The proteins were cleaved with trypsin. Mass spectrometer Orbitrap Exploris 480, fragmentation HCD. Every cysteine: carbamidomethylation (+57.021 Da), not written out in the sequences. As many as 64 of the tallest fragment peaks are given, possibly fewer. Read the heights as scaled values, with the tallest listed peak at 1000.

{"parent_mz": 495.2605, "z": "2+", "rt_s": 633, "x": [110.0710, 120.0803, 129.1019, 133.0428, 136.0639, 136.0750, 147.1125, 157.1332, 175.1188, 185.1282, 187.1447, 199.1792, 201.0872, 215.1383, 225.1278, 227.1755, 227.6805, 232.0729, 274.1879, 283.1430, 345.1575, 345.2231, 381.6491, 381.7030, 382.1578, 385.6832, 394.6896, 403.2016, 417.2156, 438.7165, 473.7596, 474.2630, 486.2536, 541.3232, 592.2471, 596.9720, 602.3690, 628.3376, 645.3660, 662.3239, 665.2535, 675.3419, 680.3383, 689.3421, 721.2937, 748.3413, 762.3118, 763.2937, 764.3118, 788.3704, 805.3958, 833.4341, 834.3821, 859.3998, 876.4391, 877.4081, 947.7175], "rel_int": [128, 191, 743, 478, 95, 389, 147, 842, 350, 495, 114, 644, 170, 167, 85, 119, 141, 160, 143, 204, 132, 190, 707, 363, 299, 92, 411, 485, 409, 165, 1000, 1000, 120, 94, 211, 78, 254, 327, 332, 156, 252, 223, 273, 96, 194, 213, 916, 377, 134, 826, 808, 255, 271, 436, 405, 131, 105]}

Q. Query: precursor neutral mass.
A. From (m/z − 1.00728) × 2 we get 988.506 Da.

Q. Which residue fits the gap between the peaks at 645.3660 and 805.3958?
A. The spacing of 160.0298 matches cysteine (C) with carbamidomethylation, whose residue mass is 160.0306.

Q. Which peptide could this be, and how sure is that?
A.
* LACK[+43.0058]EAVR [90%]

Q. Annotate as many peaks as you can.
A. 133.04 is imm C(cam); 157.13 is a2; 175.12 is y1; 185.13 is b2; 201.09 is int EA; 232.07 is int AC; 274.19 is y2; 345.16 is b3; 345.22 is y3; 394.69 is y6-NH3^2; 403.20 is y6^2; 438.72 is y7^2; 474.26 is y4; 486.25 is p-H2O^2; 628.34 is y5-NH3; 645.37 is y5; 788.37 is y6-NH3; 805.40 is y6; 859.40 is y7-NH3; 876.44 is y7

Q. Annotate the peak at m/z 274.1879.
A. For m/z 274.1879, the assignment is y2: the last 2 residues (VR), charge 1+.

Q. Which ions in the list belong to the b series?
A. b2 and b3.

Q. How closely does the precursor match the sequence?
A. The m/z calculates to 495.2635, so the error is -6.0 ppm.